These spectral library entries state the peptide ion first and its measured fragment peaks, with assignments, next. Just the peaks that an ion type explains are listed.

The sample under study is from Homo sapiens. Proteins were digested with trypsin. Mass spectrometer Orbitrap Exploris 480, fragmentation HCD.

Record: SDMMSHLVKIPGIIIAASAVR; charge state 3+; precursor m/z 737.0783
mz:155.082 ab:0.358 (internal PG)
mz:175.119 ab:0.182 (y1)
mz:199.181 ab:0.227 (internal II-CO)
mz:203.067 ab:0.070 (b2)
mz:227.176 ab:0.260 (internal II)
mz:268.166 ab:0.381 (internal IPG)
mz:334.107 ab:0.134 (b3)
mz:345.226 ab:0.052 (y3)
mz:381.250 ab:0.206 (internal IPGI)
mz:396.261 ab:0.055 (internal KIPG)
mz:432.258 ab:0.124 (y4)
mz:503.294 ab:0.350 (y5)
mz:534.333 ab:0.126 (y11(2+))
mz:571.787 ab:0.095 (b10(2+))
mz:574.331 ab:0.909 (y6)
mz:648.825 ab:0.108 (b12(2+))
mz:661.242 ab:0.078 (a6)
mz:671.226 ab:0.078 (b6-H2O)
mz:687.416 ab:1.000 (y7)
mz:689.239 ab:0.162 (b6)
mz:705.367 ab:0.148 (b13(2+))
mz:761.913 ab:0.052 (b14(2+))
mz:800.500 ab:0.690 (y8)
mz:802.323 ab:0.380 (b7)
mz:901.391 ab:0.562 (b8)
mz:913.582 ab:0.104 (y9)
mz:970.607 ab:0.253 (y10)
mz:1029.485 ab:0.180 (b9)
mz:1067.659 ab:0.796 (y11)
mz:1124.563 ab:0.252 (b10-H2O)
mz:1142.571 ab:0.209 (b10)
P(correct): 99%

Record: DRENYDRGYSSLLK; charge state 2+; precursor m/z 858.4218
mz:129.102 ab:0.213 (y1-H2O)
mz:130.086 ab:0.043 (y1-NH3)
mz:136.076 ab:0.040 (imm(Y))
mz:147.113 ab:0.097 (y1)
mz:255.109 ab:0.058 (b2-NH3)
mz:260.197 ab:0.063 (y2)
mz:272.135 ab:0.038 (b2)
mz:401.178 ab:0.033 (b3)
mz:672.284 ab:0.038 (b11(2+))
mz:678.282 ab:0.035 (b5)
mz:728.828 ab:0.107 (b12(2+))
mz:767.434 ab:0.051 (y7)
mz:785.368 ab:0.209 (b13(2+))
mz:791.903 ab:0.053 (y13-H2O(2+))
mz:792.395 ab:0.102 (y13-NH3(2+))
mz:793.308 ab:0.260 (b6)
mz:800.907 ab:0.598 (y13(2+))
mz:849.417 ab:0.549 (p-H2O(2+))
mz:849.910 ab:1.000 (p-NH3(2+))
mz:923.530 ab:0.239 (y8)
mz:949.412 ab:0.025 (b7)
mz:1298.637 ab:0.026 (y11-NH3)
mz:1315.666 ab:0.044 (y11)
mz:1326.538 ab:0.059 (b11-NH3)
mz:1439.621 ab:0.066 (b12-NH3)
mz:1444.711 ab:0.060 (y12)
mz:1552.707 ab:0.039 (b13-NH3)
P(correct): 99%